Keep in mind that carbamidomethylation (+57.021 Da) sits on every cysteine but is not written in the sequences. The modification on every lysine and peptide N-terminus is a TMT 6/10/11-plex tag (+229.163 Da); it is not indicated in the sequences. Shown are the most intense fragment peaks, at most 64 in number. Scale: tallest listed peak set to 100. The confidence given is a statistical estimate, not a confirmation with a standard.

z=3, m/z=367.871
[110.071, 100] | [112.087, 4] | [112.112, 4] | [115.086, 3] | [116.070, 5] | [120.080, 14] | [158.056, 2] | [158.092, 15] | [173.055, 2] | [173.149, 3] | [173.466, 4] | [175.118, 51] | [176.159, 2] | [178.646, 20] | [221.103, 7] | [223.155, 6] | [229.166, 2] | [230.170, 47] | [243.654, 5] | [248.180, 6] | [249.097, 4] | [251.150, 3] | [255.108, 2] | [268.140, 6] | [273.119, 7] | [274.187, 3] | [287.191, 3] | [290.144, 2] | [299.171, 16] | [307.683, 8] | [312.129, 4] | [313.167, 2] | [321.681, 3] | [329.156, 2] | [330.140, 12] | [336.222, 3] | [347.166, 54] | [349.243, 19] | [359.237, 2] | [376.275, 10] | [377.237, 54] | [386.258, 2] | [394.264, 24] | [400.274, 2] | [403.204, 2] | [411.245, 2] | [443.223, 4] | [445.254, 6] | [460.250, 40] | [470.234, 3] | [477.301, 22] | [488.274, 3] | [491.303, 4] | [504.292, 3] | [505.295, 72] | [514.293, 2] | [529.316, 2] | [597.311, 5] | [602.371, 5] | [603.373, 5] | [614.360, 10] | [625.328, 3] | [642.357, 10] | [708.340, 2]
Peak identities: 175.118 = y1+ | 290.144 = y2+ | 347.166 = y3+ | 460.250 = y4+ | 597.311 = y5+ | 377.237 = b1+ | 505.295 = b2+ | 642.357 = b3+ | 321.681 = b3++ | 158.092 = y1-NH3+ | 273.119 = y2-NH3+ | 329.156 = y3-H2O+ | 330.140 = y3-NH3+ | 443.223 = y4-NH3+ | 708.340 = y6-NH3+ | 488.274 = b2-NH3+ | 625.328 = b3-NH3+ | 313.167 = b3-NH3++ | 349.243 = a1+ | 477.301 = a2+ | 614.360 = a3+ | 173.055 = int GD | 223.155 = int HI-CO | 251.150 = int HI | 110.071 = H immonium | 112.087 = R-NH3 immonium | 120.080 = F immonium | 230.170 = cleaved tag
ID: FQHIGDR
Chance of being right: 99%
Modified residues: only the fixed ones
Formula: C46[13C]4H77N14[15N]O13
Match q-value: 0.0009
Protein match: Zinc-finger domain-containing protein (CTHT_0014920, G0S1V1)
Location: 1152-1158
Neutral mass: 1100.591 Da

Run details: Source species: Thermochaetoides thermophila. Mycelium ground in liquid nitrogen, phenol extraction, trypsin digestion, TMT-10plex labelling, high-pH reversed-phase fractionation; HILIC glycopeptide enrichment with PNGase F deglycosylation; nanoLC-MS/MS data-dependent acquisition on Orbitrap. The sample: strain: CGMCC 3.17990; material: mycelium; medium: CCM medium; time: 3 days growth; temperature: 30, 50 and 55 °C mixed in one TMT set; fraction: 6. The proteins underwent trypsin digestion. Tandem mass spectra were obtained on Q Exactive Plus by means of HCD fragmentation.